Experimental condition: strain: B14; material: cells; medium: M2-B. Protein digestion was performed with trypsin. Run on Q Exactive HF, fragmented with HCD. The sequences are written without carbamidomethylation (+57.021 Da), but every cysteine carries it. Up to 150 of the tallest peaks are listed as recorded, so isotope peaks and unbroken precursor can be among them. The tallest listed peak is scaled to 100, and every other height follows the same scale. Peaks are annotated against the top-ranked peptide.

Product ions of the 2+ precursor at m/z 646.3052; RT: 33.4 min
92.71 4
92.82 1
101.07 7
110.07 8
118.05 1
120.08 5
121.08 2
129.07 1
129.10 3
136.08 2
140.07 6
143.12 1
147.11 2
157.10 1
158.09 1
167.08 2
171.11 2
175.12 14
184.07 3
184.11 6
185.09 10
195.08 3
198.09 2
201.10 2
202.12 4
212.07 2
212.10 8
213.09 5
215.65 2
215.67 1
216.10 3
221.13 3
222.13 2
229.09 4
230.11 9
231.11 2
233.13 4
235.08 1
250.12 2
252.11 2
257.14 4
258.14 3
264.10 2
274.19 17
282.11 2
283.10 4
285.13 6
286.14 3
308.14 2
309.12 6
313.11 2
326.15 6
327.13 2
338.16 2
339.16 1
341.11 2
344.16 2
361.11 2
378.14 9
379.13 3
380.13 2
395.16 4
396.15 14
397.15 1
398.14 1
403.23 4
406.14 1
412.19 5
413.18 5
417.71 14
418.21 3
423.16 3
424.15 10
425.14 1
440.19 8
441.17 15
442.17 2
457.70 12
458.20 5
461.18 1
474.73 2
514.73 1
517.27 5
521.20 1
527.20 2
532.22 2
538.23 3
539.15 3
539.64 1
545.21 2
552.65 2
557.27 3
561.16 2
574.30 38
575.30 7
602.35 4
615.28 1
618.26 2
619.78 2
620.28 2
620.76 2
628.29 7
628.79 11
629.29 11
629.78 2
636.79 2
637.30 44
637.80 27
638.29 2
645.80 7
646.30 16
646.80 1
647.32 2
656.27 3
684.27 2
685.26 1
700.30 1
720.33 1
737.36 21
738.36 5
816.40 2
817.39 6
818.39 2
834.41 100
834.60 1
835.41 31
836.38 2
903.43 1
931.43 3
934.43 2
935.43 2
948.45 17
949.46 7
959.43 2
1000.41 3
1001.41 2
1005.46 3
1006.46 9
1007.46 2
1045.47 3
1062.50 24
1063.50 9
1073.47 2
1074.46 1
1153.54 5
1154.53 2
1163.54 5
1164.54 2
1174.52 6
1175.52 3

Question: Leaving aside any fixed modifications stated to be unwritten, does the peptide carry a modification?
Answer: No.

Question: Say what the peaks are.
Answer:
175.12,y(1)
274.19,y(2)
403.23,y(3)
517.27,y(4)
574.30,y(5)
737.36,y(6)
834.41,y(7)
417.71,y(7)++
948.45,y(8)
474.73,y(8)++
1062.50,y(9)
1163.54,y(10)
230.11,b(2)
344.16,b(3)
158.09,y(1)-NH3
557.27,y(5)-NH3
720.33,y(6)-NH3
816.40,y(7)-H2O
817.39,y(7)-NH3
931.43,y(8)-NH3
1045.47,y(9)-NH3
212.10,b(2)-H2O
213.09,b(2)-NH3
326.15,b(3)-H2O
327.13,b(3)-NH3
440.19,b(4)-H2O
441.17,b(4)-NH3
538.23,b(5)-NH3
700.30,b(6)-H2O
1000.41,b(9)-H2O
101.07,a(1)
202.12,a(2)
637.30,precursor-H2O++
198.09,int. TN-H2O
201.10,int. NN-CO
216.10,int. TN
229.09,int. NN
136.08,imm. Y
418.21,y(7)++ isotope
442.17,b(4)-NH3 isotope
575.30,y(5) isotope
637.80,precursor-H2O++ isotope
738.36,y(6) isotope
818.39,y(7)-NH3 isotope
835.41,y(7) isotope
949.46,y(8) isotope
1001.41,b(9)-H2O isotope
1063.50,y(9) isotope
1164.54,y(10) isotope

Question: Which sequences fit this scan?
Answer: QTNNPYGNEVR
ID confidence: firm, 99%

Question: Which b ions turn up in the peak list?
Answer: b2 and b3.

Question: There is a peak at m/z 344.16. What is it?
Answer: At m/z 344.16 the ion is b(3), which denotes the first 3 residues (QTN), charge 1+.

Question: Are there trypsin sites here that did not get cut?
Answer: No missed cleavages.

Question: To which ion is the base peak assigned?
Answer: The peak at m/z 834.41 comes from y(7), that is, the last 7 residues (PYGNEVR), charge 1+.